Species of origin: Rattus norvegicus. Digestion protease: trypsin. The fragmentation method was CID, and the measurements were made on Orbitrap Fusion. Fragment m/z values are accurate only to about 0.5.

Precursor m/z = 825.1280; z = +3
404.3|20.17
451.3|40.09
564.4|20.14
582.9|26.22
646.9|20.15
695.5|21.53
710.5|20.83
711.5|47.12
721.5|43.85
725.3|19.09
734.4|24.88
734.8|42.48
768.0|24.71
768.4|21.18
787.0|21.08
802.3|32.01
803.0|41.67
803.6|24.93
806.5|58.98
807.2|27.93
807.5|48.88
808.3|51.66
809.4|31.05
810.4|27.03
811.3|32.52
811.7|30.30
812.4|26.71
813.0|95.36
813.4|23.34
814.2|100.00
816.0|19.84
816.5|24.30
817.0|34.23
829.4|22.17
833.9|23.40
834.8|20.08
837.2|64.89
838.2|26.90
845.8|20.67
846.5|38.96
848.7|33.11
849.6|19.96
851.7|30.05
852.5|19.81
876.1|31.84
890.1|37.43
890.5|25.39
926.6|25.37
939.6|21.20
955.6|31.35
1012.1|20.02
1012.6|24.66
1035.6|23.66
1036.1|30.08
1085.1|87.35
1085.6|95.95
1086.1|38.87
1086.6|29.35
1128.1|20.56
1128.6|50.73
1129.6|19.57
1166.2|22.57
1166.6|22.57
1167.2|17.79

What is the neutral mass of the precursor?
Neutral mass: 2472.362 Da; formula: (m/z − 1.00728) × 3.

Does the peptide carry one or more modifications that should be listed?
Yes, this peptide carries an iTRAQ 8-plex tag on the N-terminus, an iTRAQ 8-plex tag on K4 and an iTRAQ 8-plex tag on K13.

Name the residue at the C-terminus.
K = lysine.

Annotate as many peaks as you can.
404.3 → b1
451.3 → y1
564.4 → y2
695.5 → y3
711.5 → b7²⁺
768.0 → b8²⁺
816.5 → b9-H2O²⁺
890.1 → b10²⁺
939.6 → y5
955.6 → b11²⁺
1012.1 → b12²⁺
1035.6 → y12²⁺ or y6-NH3

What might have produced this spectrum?
(+304.21)-VNVK(+304.21)NEEIDEMIK(+304.21)
How sure: 98%

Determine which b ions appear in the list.
b1, b7, b8, b10, b11 and b12.